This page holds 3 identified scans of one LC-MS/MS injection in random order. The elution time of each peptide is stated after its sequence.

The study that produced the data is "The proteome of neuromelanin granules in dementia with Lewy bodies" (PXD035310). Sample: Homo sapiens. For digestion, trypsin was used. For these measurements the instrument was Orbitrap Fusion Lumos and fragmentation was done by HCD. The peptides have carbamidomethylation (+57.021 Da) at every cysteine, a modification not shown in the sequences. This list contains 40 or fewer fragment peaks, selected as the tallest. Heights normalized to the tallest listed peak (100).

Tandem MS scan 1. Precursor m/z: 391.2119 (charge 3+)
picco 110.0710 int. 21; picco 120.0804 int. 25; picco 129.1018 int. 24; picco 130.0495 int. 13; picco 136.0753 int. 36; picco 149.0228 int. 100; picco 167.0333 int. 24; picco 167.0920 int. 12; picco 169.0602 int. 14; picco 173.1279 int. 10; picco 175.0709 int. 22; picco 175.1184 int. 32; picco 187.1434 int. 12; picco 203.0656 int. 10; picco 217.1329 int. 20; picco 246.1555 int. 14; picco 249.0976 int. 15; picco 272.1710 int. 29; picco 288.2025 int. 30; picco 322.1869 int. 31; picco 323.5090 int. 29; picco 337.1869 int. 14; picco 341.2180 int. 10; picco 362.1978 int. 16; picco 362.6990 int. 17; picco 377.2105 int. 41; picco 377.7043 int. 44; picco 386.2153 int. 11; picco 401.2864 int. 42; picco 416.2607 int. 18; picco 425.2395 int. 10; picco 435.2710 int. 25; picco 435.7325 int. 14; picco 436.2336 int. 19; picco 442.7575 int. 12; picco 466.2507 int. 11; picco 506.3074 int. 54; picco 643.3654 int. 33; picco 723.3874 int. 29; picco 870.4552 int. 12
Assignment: EGTLQHAFLR (near certain)
Assignments:
  110.0710 imm(H)
  120.0804 imm(F)
  169.0602 b2-H2O+
  175.1184 y1+
  288.2025 y2+
  322.1869 y5++
  377.7043 y6-NH3++
  386.2153 y6++
  435.2710 y3+
  442.7575 y7++
  506.3074 y4+
  643.3654 y5+
tR = 35.5 min

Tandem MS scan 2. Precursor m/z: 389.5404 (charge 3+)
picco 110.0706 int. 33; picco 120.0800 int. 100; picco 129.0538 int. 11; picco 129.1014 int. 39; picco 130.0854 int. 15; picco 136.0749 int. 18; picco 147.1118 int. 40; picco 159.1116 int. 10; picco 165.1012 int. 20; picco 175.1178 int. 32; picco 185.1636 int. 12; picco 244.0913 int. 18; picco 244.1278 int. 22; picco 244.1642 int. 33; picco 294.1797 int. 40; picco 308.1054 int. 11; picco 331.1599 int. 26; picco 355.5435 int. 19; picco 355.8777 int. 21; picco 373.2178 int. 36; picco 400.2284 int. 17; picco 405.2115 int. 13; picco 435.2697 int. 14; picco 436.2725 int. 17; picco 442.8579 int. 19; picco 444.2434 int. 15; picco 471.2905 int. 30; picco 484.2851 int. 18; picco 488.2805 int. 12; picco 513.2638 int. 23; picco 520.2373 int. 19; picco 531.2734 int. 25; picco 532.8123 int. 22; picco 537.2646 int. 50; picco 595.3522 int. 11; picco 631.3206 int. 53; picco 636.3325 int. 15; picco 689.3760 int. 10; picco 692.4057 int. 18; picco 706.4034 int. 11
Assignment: KDSLSVNEFK (near certain)
Assignments:
  120.0800 imm(F)
  129.1014 y1-H2O+
  130.0854 y1-NH3+
  147.1118 y1+
  244.0913 internal NE
  244.1278 b2+
  294.1797 y2+
  331.1599 b3+
  405.2115 y3-H2O+
  444.2434 b4+
  513.2638 b5-H2O+
  520.2373 y4-NH3+
  531.2734 b5+
  537.2646 y4+
  636.3325 y5+
tR = 29.8 min

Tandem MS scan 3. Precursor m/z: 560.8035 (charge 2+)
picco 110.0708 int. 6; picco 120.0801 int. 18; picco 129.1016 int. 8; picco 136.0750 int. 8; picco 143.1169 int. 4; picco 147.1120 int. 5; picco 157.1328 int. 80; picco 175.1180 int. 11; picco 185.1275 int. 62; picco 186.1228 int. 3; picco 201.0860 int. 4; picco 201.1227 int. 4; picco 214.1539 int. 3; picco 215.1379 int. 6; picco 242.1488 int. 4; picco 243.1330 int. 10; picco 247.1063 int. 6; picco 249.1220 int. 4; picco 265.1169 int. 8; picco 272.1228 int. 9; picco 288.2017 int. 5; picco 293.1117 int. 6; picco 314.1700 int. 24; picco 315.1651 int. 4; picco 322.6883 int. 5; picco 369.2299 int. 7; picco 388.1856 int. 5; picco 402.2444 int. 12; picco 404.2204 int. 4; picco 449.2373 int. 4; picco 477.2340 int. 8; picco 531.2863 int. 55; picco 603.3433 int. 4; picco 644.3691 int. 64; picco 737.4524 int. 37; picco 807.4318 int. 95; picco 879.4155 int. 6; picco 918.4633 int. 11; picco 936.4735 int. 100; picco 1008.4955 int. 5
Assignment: ALEYIENLR (near certain)
Assignments:
  136.0750 imm(Y)
  157.1328 a2+
  175.1180 y1+
  185.1275 b2+
  215.1379 internal LE-CO
  243.1330 internal LE
  265.1169 internal EY-CO
  288.2017 y2+
  293.1117 internal EY
  314.1700 b3+
  322.6883 y5++
  402.2444 y3+
  404.2204 y6++
  449.2373 a4+
  477.2340 b4+
  531.2863 y4+
  644.3691 y5+
  807.4318 y6+
  918.4633 y7-H2O+
  936.4735 y7+
tR = 56.2 min